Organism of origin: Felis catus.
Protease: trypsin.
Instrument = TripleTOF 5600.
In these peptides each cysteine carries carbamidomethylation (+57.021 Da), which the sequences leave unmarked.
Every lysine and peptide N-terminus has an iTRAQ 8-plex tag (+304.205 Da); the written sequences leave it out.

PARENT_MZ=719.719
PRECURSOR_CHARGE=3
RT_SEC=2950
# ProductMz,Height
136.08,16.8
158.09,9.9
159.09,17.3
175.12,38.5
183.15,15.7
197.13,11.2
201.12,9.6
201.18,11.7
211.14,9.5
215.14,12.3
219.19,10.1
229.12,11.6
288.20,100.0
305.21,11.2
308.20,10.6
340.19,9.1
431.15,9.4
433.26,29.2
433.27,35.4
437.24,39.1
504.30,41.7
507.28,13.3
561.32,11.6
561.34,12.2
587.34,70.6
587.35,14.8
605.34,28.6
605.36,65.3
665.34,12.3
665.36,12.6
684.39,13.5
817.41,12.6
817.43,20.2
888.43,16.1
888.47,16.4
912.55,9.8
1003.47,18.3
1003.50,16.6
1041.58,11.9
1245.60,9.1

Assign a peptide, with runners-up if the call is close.
QATPPIELDAVWEDIR [99%]

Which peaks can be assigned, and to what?
175.12	y1 +R
288.20	y2 +I
817.43	y6
888.47	y7 +A
1003.47	y8 +D
1245.60	y10 +EL
433.27	b1 +Q
504.30	b2 +A
605.36	b3 +T
912.55	b6 +PPI
1041.58	b7 +E
158.09	y1-NH3
587.35	b3-H2O
684.39	b4-H2O
183.15	int. PI-CO
201.12	int. LD-CO
211.14	int. PI
229.12	int. LD
308.20	int. PPI
437.24	int. PPIE
159.09	imm. W
305.21	cleaved tag

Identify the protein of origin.
Pre-mRNA processing factor 40 homolog A (PRPF40A, A0ABI7XY61), residues 797 to 812.

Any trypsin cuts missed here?
It has none.

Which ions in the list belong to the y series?
y1, y2, y6, y7, y8 and y10.